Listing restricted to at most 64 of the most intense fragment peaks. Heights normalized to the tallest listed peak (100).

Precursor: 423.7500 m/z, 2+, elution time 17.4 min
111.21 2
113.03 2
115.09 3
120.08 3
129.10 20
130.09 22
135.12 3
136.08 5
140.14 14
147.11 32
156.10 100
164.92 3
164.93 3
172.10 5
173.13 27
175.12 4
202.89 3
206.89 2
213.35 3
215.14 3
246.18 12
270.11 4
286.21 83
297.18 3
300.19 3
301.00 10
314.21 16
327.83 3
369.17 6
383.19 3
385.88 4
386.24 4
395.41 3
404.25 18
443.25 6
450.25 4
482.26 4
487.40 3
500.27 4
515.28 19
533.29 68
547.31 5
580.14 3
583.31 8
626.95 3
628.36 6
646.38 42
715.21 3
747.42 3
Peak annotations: y1 +K 147.11; y2 +V 246.18; y4 +GT 404.25; y5 +E 533.29; y6 +L 646.38; b2 +K(+72.02)L 314.21; b3 +E 443.25; b4 +G 500.27; y1-18 129.10; y1-17 130.09; y4-18 386.24; y5-18 515.28; y6-18 628.36; b2-17 297.18; b4-18 482.26; b5-18 583.31; a1 173.13; a2 286.21
Best candidate: K(+72.02)LEGTVK
Confidence: 90%
Lower-ranked matches: -
PTMs: lactylation on K1 | Chemical formula: C37H67N9O13 | Theoretical neutral mass: 845.4858 Da | Mass error: -0.5 ppm | Matched intensity: 64%

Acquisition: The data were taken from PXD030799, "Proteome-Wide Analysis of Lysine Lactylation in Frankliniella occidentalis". Source species: Frankliniella sp. BIOUG14947-G11. The sample: material: whole insect; extract: anti-lactyllysine immunoaffinity enrichment. Protein digestion was performed with trypsin. Run on Q Exactive HF, fragmented with HCD.